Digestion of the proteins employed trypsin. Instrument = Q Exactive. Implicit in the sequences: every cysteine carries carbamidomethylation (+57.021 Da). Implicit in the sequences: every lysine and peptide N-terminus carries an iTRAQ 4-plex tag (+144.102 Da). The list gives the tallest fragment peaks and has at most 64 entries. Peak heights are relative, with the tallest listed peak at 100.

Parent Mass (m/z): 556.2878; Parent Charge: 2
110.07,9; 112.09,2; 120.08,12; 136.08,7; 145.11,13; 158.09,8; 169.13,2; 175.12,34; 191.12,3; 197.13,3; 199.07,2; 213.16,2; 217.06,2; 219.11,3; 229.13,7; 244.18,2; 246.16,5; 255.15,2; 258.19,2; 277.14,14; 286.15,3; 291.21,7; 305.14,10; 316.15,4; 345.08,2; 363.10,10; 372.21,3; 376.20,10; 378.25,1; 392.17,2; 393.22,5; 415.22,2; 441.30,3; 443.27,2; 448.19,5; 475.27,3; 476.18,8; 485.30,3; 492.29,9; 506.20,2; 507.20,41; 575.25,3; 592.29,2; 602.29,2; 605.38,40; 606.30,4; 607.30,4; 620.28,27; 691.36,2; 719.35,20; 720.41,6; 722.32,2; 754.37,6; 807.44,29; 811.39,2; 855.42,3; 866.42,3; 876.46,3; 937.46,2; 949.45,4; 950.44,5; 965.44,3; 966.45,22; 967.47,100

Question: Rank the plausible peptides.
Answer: CSDIVFAR
Conf.: 99%
Competing matches: nothing close

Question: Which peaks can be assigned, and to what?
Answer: b3 (507.20); y5 (605.38); y1 (175.12); y7 (807.44); b4 (620.28); b5 (719.35); a1 (277.14); intact tag (145.11); imm(F) (120.08); b1 (305.14); y3-NH3 (376.20); y4 (492.29); y1-NH3 (158.09); y2-NH3 (229.13); y6 (720.41); y3 (393.22); y2 (246.16); internal SDI (316.15); b6 (866.42); internal FA (219.11); y4-NH3 (475.27); internal FA-CO (191.12); internal SDIV (415.22); imm(R-NH3) (112.09); a4 (592.29); b2 (392.17); b7 (937.46); internal IV (213.16); a5 (691.36)

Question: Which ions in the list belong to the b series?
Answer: b1, b2, b3, b4, b5, b6 and b7.